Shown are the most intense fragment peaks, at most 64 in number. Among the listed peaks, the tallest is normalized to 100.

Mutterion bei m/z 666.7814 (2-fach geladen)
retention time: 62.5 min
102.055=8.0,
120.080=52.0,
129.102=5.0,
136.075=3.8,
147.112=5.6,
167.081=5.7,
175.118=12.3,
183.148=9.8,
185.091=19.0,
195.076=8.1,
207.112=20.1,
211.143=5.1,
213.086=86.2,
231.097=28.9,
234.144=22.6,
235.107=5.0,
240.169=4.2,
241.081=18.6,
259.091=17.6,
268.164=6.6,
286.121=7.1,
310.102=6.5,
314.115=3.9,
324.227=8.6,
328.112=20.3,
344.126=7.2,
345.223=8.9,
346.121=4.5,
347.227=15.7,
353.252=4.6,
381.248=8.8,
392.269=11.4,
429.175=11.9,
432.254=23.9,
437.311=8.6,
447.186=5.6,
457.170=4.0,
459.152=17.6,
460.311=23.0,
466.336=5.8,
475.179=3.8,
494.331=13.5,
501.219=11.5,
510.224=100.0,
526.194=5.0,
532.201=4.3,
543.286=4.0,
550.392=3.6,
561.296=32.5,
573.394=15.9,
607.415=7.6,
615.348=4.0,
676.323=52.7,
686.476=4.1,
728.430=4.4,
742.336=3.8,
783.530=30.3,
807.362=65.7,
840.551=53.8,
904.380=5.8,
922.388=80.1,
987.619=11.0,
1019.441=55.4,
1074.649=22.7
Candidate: C[+39.9949]GLPDMDESGLR
Est. probability: 0.70
Measured neutral mass: 1331.548 Da
Peak assignments:
E immonium 102.06
y1 175.12
LP-CO internal 183.15
PD-CO internal 185.09
LP internal 211.14
PD internal 213.09
GLP internal 268.16
a3 286.12
b3 314.12
PDM internal 344.13
y3 345.22
y4 432.25
PDMD internal 459.15
y9-H2O++ 501.22
y9++ 510.22
b5 526.19
y5-H2O 543.29
y5 561.30
y6 676.32
y7 807.36
y8-H2O 904.38
y8 922.39
y9 1019.44

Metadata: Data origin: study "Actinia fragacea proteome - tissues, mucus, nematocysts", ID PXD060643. The biological material was derived from Actinia fragacea. Experimental condition: extract: SDT buffer protein extract, trypsin digest. Digestion protease: trypsin. The fragmentation method was HCD, and the measurements were made on Q Exactive HF.